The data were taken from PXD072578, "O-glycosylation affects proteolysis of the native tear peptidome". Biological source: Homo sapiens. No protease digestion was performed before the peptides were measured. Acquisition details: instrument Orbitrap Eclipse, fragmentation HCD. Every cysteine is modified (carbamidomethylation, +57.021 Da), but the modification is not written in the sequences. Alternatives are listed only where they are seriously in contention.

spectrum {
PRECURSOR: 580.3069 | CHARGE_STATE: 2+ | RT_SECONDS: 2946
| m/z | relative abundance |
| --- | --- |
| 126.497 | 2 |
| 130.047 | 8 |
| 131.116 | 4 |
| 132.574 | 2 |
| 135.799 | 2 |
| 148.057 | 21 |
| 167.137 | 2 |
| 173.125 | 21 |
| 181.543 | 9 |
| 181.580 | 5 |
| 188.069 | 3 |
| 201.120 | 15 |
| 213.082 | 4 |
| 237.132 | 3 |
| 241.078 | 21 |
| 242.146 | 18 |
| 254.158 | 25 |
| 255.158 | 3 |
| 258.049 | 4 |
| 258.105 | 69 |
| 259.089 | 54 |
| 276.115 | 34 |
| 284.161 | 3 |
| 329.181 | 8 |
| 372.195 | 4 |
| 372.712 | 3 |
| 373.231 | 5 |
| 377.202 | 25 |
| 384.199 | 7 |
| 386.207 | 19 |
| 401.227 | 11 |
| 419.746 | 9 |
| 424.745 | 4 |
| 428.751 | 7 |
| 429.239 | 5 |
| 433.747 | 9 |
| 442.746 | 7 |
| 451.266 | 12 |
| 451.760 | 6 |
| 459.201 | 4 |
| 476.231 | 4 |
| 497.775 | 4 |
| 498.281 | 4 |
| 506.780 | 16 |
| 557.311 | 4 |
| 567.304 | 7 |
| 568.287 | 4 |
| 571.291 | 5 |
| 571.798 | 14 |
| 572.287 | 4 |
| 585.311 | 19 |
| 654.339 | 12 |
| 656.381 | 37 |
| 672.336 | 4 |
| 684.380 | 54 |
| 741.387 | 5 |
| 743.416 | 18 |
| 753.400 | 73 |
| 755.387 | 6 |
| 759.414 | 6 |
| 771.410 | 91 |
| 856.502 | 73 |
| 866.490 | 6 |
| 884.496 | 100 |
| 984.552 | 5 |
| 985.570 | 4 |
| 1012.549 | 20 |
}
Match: PRFPSVSLQE (prob. 99%)
Precursor error: -3.5 ppm
Matched intensity: 81%
Backbone bonds with an ion: 8 of 9
Fragment ions:
m/z 148.057: y1
m/z 276.115: y2
m/z 476.231: y4
m/z 254.158: b2
m/z 401.227: b3
m/z 498.281: b4
m/z 585.311: b5
m/z 684.380: b6
m/z 771.410: b7
m/z 386.207: b7²⁺
m/z 884.496: b8
m/z 442.746: b8²⁺
m/z 1012.549: b9
m/z 506.780: b9²⁺
m/z 130.047: y1-H2O
m/z 258.105: y2-H2O
m/z 259.089: y2-NH3
m/z 459.201: y4-NH3
m/z 741.387: y7-H2O
m/z 237.132: b2-NH3
m/z 384.199: b3-NH3
m/z 567.304: b5-H2O
m/z 568.287: b5-NH3
m/z 753.400: b7-H2O
m/z 377.202: b7-H2O²⁺
m/z 866.490: b8-H2O
m/z 433.747: b8-H2O²⁺
m/z 497.775: b9-H2O²⁺
m/z 373.231: a3
m/z 656.381: a6
m/z 743.416: a7
m/z 856.502: a8
m/z 984.552: a9
m/z 571.291: prec-H2O²⁺
m/z 571.798: prec-NH3²⁺
m/z 284.161: int PSV
m/z 329.181: int SLQ